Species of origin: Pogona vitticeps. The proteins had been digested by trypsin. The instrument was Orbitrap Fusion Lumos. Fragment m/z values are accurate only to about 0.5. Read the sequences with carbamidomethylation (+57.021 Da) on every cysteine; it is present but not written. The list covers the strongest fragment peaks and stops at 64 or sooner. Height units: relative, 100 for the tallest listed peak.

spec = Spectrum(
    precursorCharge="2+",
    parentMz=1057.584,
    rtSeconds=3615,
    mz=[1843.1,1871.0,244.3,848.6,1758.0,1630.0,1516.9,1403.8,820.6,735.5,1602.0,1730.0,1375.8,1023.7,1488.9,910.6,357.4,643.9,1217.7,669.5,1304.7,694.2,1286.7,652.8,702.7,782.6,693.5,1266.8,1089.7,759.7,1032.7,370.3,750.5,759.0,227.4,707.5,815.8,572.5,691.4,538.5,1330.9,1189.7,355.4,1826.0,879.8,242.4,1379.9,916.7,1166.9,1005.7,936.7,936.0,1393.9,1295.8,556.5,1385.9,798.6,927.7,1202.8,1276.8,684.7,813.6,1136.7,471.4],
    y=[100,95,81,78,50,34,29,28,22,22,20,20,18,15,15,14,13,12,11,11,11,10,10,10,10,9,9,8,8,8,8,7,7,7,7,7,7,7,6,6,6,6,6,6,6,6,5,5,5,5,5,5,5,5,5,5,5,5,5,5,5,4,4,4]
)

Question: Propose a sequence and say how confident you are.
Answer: SRNITYLPSGQSVLLQLPQ
ID confidence: confident

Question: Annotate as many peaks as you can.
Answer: {"1843.1": "a17", "1871.0": "y17", "244.3": "y2 or b2", "848.6": "b7", "1758.0": "b16", "1630.0": "b15", "1516.9": "b14", "1403.8": "b13", "820.6": "a7", "735.5": "b6", "1602.0": "a15", "1730.0": "a16", "1375.8": "a13", "1488.9": "a14", "357.4": "y3", "643.9": "b12-H2O^2", "1217.7": "b11", "1304.7": "b12", "1286.7": "b12-H2O", "652.8": "b12^2", "702.7": "b13^2", "693.5": "y6-H2O", "1266.8": "y12", "1089.7": "b10", "1032.7": "b9", "759.0": "b14^2", "707.5": "a6", "572.5": "b5", "1189.7": "a11", "1379.9": "y13", "1385.9": "b13-H2O", "927.7": "b8-H2O", "1276.8": "a12", "471.4": "b4"}

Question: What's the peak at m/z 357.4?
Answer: The annotation at m/z 357.4 is y3, which stands for the last 3 residues (LPQ), charge 1+.

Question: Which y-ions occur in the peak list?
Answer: y3, y12, y13 and y17.